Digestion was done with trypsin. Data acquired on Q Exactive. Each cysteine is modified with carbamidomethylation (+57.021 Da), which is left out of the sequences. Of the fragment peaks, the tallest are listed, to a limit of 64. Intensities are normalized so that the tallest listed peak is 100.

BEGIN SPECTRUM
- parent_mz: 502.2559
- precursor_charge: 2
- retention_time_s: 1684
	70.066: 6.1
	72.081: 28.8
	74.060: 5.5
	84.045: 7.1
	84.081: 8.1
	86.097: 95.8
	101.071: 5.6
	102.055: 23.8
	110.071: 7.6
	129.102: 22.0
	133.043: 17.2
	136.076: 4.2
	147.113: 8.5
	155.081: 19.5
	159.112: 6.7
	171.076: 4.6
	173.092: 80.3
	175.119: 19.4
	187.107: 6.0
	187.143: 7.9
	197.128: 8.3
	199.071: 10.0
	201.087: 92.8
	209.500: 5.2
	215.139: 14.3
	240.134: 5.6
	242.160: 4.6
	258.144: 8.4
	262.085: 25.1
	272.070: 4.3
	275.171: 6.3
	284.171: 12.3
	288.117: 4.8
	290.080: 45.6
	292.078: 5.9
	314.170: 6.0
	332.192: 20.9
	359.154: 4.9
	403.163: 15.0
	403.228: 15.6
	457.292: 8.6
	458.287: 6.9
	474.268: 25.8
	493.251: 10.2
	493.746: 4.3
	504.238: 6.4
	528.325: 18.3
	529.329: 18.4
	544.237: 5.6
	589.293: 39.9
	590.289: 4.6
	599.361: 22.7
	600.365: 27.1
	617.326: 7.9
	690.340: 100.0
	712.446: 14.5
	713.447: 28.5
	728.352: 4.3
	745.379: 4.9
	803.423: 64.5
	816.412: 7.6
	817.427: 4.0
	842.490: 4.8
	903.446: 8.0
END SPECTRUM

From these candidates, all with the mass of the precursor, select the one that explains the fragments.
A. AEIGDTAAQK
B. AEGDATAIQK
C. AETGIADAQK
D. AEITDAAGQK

Selected: D, AEITDAAGQK. Ion types: b and y; matched: 6 for A, 4 for B, 5 for C and 10 for D.

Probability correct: 0.99
Interpreted peaks: Imm-T = 74.060 | Imm-E-H2O = 84.045 | Imm-K-NH3 = 84.081 | Imm-L/I = 86.097 | Imm-Q = 101.071 | Imm-E = 102.055 | y1-H2O = 129.102 | y1 = 147.113 | a2 = 173.092 | internal IT-CO = 187.143 | internal IT-H2O = 197.128 | b2 = 201.087 | internal IT = 215.139 | y2-NH3 = 258.144 | y2 = 275.171 | internal TDA = 288.117 | b3 = 314.170 | y3 = 332.192 | internal TDAA = 359.154 | y4 = 403.228 | y5 = 474.268 | parent-H2O++ = 493.251 | parent-NH3++ = 493.746 | y6 = 589.293 | y7 = 690.340 | y8 = 803.423
Further peaks fit a co-eluting peptide: VSAQLNQDK [z=2] - b2 = 187.107 | y4 = 504.238 | y5 = 617.326 | y6 = 745.379 | y8 = 903.446